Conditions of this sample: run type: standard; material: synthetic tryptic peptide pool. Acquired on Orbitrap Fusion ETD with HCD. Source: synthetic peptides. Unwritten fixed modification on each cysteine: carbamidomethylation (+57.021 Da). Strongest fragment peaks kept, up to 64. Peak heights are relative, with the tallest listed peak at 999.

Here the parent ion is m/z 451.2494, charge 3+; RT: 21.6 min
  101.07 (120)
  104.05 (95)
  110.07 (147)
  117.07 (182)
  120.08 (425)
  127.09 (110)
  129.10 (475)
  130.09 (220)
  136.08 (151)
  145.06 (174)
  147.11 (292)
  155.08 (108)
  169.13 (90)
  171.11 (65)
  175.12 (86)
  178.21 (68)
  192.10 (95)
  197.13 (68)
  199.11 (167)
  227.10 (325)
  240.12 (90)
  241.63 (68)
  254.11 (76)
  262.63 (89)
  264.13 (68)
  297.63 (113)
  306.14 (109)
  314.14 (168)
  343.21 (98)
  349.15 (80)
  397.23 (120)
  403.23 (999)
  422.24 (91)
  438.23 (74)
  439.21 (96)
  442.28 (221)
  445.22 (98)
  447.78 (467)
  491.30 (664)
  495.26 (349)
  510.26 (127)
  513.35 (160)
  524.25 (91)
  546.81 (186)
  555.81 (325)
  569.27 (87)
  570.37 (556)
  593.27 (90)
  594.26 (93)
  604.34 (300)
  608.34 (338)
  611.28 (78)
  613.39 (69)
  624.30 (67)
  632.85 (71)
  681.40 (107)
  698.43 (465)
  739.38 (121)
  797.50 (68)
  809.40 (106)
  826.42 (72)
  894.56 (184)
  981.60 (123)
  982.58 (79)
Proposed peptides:
* SGPESPVQGPRIK (confidence 99%)
Chemical formula: C58H98N18O19
Calculated mass: 1350.7256 Da
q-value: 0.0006
Cleavage: one end was not made by the enzyme
What each peak is:
  101.07 Imm-Q
  117.07 a2
  129.10 y1-18
  130.09 y1-17
  145.06 b2
  147.11 y1
  314.14 internal-PES
  403.23 y11(3+)
  422.24 y12(3+)
  447.78 y8(2+)
  491.30 y9(2+)
  510.26 internal-PESPV
  513.35 y4
  546.81 y10-18(2+)
  555.81 y10(2+)
  570.37 y5
  604.34 y11(2+)
  632.85 y12(2+)
  681.40 y6-17
  698.43 y6
  797.50 y7
  894.56 y8